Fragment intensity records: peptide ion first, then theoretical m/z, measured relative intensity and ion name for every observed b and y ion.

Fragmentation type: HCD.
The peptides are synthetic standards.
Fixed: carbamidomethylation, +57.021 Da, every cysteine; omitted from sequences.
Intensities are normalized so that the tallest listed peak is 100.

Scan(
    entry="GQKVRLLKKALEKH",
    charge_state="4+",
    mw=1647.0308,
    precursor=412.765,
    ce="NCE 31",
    msms=[(156.077, 100, "y1"), (186.087, 15, "b2"), (263.653, 5, "y4 2+"), (284.172, 8, "y2"), (285.180, 3, "b5 2+"), (299.171, 8, "y5 2+"), (351.241, 12, "b9 3+"), (363.219, 7, "y6 2+"), (374.921, 6, "b10 3+"), (398.264, 2, "b7 2+"), (412.615, 5, "b11 3+"), (413.214, 10, "y3"), (427.266, 3, "y7 2+"), (445.626, 18, "y11 3+"), (455.629, 1, "b12 3+"), (462.311, 4, "b8 2+"), (483.808, 1, "y8 2+"), (488.324, 48, "y12 3+"), (498.328, 17, "b13 3+"), (526.298, 10, "y4"), (526.359, 4, "b9 2+"), (531.010, 1, "y13 3+"), (540.350, 2, "y9 2+"), (561.877, 3, "b10 2+"), (597.336, 16, "y5"), (618.419, 3, "b11 2+"), (667.935, 1, "y11 2+"), (682.940, 6, "b12 2+"), (725.430, 3, "y6"), (795.520, 3, "b7"), (923.615, 2, "b8")]
)

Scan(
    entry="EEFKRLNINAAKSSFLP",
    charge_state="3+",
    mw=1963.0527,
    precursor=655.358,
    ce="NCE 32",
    msms=[(116.071, 100, "y1"), (229.155, 13, "y2"), (259.092, 9, "b2"), (459.246, 3, "b7 2+"), (515.788, 4, "b8 2+"), (524.295, 3, "y10 2+"), (572.809, 5, "b9 2+"), (608.328, 13, "b10 2+"), (643.846, 11, "b11 2+"), (690.357, 2, "b5"), (707.894, 17, "b12 2+"), (751.410, 8, "b13 2+"), (794.926, 8, "b14 2+"), (803.441, 2, "b6"), (820.456, 5, "y8"), (853.491, 2, "y15 2+"), (868.460, 21, "b15 2+"), (917.484, 6, "b7"), (925.002, 23, "b16 2+"), (1030.568, 5, "b8"), (1144.611, 5, "b9"), (1215.648, 4, "b10"), (1286.685, 16, "b11"), (1414.780, 2, "b12")]
)

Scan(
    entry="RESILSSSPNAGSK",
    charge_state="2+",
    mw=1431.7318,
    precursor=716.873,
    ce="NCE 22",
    msms=[(147.113, 38, "y1"), (234.145, 54, "y2"), (291.166, 79, "y3"), (362.203, 61, "y4"), (486.267, 40, "b4"), (571.794, 40, "b11 2+"), (573.299, 88, "y6"), (599.351, 53, "b5"), (660.331, 67, "y7"), (747.363, 47, "y8"), (773.415, 63, "b7"), (860.447, 100, "b8"), (1071.543, 58, "b10"), (1142.580, 94, "b11"), (1199.601, 45, "b12"), (1286.634, 62, "b13")]
)

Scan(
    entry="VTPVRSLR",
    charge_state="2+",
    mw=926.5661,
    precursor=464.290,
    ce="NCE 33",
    msms=[(175.119, 48, "y1"), (201.123, 30, "b2"), (266.172, 1, "y4 2+"), (288.203, 3, "y2"), (315.706, 1, "y5 2+"), (364.232, 100, "y6 2+"), (375.235, 10, "y3"), (414.756, 31, "y7 2+"), (553.346, 6, "b5"), (630.405, 2, "y5"), (640.378, 5, "b6"), (727.457, 27, "y6"), (753.462, 10, "b7"), (828.505, 2, "y7")]
)

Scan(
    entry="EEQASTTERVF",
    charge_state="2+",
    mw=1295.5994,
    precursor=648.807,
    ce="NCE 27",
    msms=[(166.086, 18, "y1"), (259.092, 12, "b2"), (265.155, 5, "y2"), (387.151, 18, "b3"), (421.256, 14, "y3"), (458.188, 10, "b4"), (516.733, 3, "b9 2+"), (519.764, 11, "y9 2+"), (545.220, 2, "b5"), (550.298, 18, "y4"), (584.286, 2, "y10 2+"), (651.346, 37, "y5"), (752.394, 53, "y6"), (839.426, 100, "y7"), (910.463, 71, "y8"), (1032.459, 4, "b9"), (1038.521, 20, "y9")]
)

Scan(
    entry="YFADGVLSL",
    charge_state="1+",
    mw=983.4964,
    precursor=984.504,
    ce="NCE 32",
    msms=[(219.134, 30, "y2"), (311.139, 100, "b2"), (332.218, 30, "y3"), (382.176, 31, "b3"), (497.203, 50, "b4"), (554.225, 48, "b5"), (653.293, 56, "b6"), (766.377, 18, "b7")]
)

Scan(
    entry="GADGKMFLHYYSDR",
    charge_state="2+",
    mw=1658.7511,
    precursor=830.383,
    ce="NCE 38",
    msms=[(129.066, 25, "b2"), (175.119, 100, "y1"), (244.093, 19, "b3"), (290.146, 4, "y2"), (377.178, 19, "y3"), (429.209, 10, "b5"), (540.241, 33, "y4"), (560.250, 31, "b6"), (616.282, 5, "y9 2+"), (680.329, 4, "y10 2+"), (703.305, 68, "y5"), (707.318, 10, "b7"), (708.840, 7, "y11 2+"), (766.354, 7, "y12 2+"), (840.363, 96, "y6"), (953.448, 56, "y7"), (957.461, 4, "b9"), (1100.516, 70, "y8"), (1231.556, 73, "y9")]
)

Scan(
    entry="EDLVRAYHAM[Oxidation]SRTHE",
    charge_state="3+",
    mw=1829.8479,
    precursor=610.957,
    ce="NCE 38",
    msms=[(148.060, 27, "y1"), (245.077, 25, "b2"), (271.638, 5, "y4 2+"), (285.119, 21, "y2"), (358.161, 9, "b3"), (386.167, 6, "y3"), (388.671, 2, "y6 2+"), (424.190, 6, "y7 2+"), (457.229, 4, "b4"), (492.749, 42, "b8 2+"), (528.267, 17, "b9 2+"), (542.268, 15, "y4"), (601.785, 4, "b10 2+"), (613.330, 12, "b5"), (629.300, 35, "y5"), (684.367, 26, "b6"), (687.820, 7, "y11 2+"), (723.351, 5, "b12 2+"), (737.354, 8, "y12 2+"), (776.336, 17, "y6"), (793.896, 6, "y13 2+"), (847.431, 100, "b7"), (851.410, 6, "y14 2+"), (984.490, 11, "b8")]
)

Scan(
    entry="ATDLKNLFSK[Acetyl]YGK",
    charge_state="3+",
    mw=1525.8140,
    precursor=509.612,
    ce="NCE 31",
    msms=[(147.113, 10, "y1"), (173.092, 21, "b2"), (204.134, 16, "y2"), (288.119, 7, "b3"), (312.671, 1, "y5 2+"), (367.198, 39, "y3"), (386.205, 5, "y6 2+"), (401.203, 4, "b4"), (529.298, 4, "b5"), (537.303, 21, "y4"), (563.816, 27, "y9 2+"), (620.358, 25, "y10 2+"), (624.335, 100, "y5"), (643.341, 20, "b6"), (662.351, 1, "b11 2+"), (677.872, 42, "y11 2+"), (728.396, 26, "y12 2+"), (756.425, 29, "b7"), (771.404, 42, "y6"), (884.488, 18, "y7"), (903.493, 1, "b8"), (998.531, 37, "y8"), (1126.625, 5, "y9")]
)

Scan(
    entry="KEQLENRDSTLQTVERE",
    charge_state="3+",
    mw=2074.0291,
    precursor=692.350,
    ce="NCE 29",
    msms=[(258.145, 13, "b2"), (304.162, 13, "y2"), (386.203, 7, "b3"), (433.204, 7, "y3"), (507.254, 13, "b8 2+"), (532.273, 13, "y4"), (601.294, 13, "b10 2+"), (633.320, 40, "y5"), (657.836, 13, "b11 2+"), (721.865, 13, "b12 2+"), (724.360, 40, "y12 2+"), (761.379, 27, "y6"), (788.882, 27, "y13 2+"), (845.424, 40, "y14 2+"), (874.463, 7, "y7"), (909.453, 87, "y15 2+"), (973.974, 100, "y16 2+")]
)

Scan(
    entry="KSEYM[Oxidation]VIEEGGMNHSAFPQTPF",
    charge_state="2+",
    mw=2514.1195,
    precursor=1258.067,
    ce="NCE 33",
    msms=[(216.134, 5, "b2"), (263.139, 100, "y2"), (345.177, 9, "b3"), (364.187, 64, "y3"), (508.240, 11, "b4"), (589.298, 55, "y5"), (655.276, 11, "b5"), (736.366, 16, "y6"), (754.344, 20, "b6"), (811.353, 15, "b14 2+"), (854.869, 26, "b15 2+"), (881.399, 16, "y16 2+"), (890.387, 23, "b16 2+"), (963.922, 28, "b17 2+"), (1076.477, 8, "b19 2+"), (1125.513, 9, "b9")]
)